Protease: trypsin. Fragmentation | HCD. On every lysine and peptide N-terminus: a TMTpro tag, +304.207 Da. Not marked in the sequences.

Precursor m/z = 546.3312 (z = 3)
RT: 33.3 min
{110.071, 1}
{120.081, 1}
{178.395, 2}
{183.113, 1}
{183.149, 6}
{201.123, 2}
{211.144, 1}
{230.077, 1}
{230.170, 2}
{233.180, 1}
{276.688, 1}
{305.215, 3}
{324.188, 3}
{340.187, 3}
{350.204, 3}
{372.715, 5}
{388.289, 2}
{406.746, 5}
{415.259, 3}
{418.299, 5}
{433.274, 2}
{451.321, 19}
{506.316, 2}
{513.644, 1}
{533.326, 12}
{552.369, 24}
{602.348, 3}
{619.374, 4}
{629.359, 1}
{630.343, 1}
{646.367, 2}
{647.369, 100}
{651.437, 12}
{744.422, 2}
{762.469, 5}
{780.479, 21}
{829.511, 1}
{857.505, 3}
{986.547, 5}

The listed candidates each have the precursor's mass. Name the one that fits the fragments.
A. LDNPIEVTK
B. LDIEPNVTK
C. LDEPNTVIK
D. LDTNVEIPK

Answer: A

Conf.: 99%
Annotation:
| m/z | ion |
|---|---|
| 183.113 | int(VT-H2O) |
| 183.149 | int(PI-CO) |
| 201.123 | int(VT) |
| 211.144 | int(PI) |
| 230.077 | int(DN) |
| 276.688 | y2++ |
| 305.215 | cleaved tag |
| 340.187 | int(PIE) |
| 418.299 | b1 |
| 451.321 | y1 |
| 533.326 | b2 |
| 552.369 | y2 |
| 619.374 | a3 |
| 629.359 | b3-H2O |
| 630.343 | b3-NH3 |
| 647.369 | b3 |
| 651.437 | y3 |
| 744.422 | b4 |
| 762.469 | y4-H2O |
| 780.479 | y4 |
| 829.511 | a5 |
| 857.505 | b5 |
| 986.547 | b6 |